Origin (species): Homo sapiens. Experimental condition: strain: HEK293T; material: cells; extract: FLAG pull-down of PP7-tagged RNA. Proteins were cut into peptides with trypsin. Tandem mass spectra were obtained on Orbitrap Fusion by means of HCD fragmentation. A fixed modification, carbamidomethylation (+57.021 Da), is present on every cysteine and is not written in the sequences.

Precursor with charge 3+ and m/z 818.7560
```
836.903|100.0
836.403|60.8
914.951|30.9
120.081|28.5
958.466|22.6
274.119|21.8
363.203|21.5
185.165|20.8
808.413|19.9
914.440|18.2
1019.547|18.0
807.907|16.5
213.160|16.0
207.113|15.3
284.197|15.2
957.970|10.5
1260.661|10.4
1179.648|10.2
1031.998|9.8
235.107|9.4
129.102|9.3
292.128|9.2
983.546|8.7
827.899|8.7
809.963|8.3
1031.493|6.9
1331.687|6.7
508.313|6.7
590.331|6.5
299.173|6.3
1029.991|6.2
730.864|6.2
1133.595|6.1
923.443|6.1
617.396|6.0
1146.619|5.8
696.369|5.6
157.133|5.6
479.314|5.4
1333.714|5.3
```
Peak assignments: 157.133 -> y2++ +K(+4.03)R(+6.02); 983.546 -> y8; 1146.619 -> y9 +Y; 1260.661 -> y10 +N; 1331.687 -> y11 +A; 807.907 -> y14++ +PDA; 213.160 -> b2 +VI; 284.197 -> b3 +A; 914.440 -> y16-NH3++; 185.165 -> a2; 299.173 -> internal AIN; 808.413 -> y14++ M+1
Peptide call: VIAINVDDPDAANYNDINDVK(+4.03)R(+6.02)
How sure: 90%
PTMs: a SILAC label on K21 and a heavy SILAC label on R22; Formula: C98[13C]6H162[2H]4N30O38; Share of listed intensity explained: 25%; Bonds covered: 8 of 21; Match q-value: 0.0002; Taxon: Homo sapiens; Measured neutral mass: 2453.246 Da; Residues whose order the peaks leave open: V1-I2, I4-D8, P9-A11, N15-V20, K21-R22